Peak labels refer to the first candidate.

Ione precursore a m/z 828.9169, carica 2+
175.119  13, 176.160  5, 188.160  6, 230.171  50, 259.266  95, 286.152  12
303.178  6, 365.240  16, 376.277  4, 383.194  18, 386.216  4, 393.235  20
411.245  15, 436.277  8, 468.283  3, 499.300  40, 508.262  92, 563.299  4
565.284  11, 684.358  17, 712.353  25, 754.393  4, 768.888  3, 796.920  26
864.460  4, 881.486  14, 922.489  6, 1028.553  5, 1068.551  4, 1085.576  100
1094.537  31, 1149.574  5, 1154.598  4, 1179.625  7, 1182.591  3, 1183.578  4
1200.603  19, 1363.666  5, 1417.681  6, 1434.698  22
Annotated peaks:
- y(1) +R, 175.119
- y(2) +Q, 303.178
- y(4) +IM[Oxidation], 563.299
- y(10), 1149.574
- b(1) +[TMT6plex]-Y, 393.235
- b(2) +N[Deamidated], 508.262
- b(3) +G, 565.284
- b(4) +F, 712.353
- b(6) +PL, 922.489
- b(8) +GD, 1094.537
- y(2)-NH3, 286.152
- y(3)-CH4SO, 386.216
- y(4)-CH4SO, 499.300
- y(8)-CH4SO, 881.486
- y(9)-CH4SO, 1028.553
- y(10)-CH4SO, 1085.576
- y(11)-CH4SO, 1200.603
- a(1), 365.240
- a(4), 684.358
- prec-CH4SO(2+), 796.920
- internal-PLGD, 383.194
- whole tag, 230.171
Suggested sequence: [TMT6plex]-YN[Deamidated]GFPLGDIM[Oxidation]QR (0.99)
Molecular formula: C71[13C]4H114N17[15N]O22S
Theoretical neutral mass: 1655.8180 Da
Share of listed intensity explained: 72%
Bonds covered: 8 of 11
From protein: Uncharacterized zinc-type alcohol dehydrogenase-like protein AdhB (adhB, O06012)
Protein's organism: Bacillus subtilis
Measured neutral mass: 1655.819 Da
Stretches of unproven order: P5-L6, G7-D8, I9-M10

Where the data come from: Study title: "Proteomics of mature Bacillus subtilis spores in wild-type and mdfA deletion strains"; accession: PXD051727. The biological source of the sample is Bacillus subtilis PY79. Sample details: strain: PY79; material: mature spores; extract: high pH reversed-phase peptide fraction; fraction: 3. Protease: trypsin. Analysis was carried out on Orbitrap Fusion.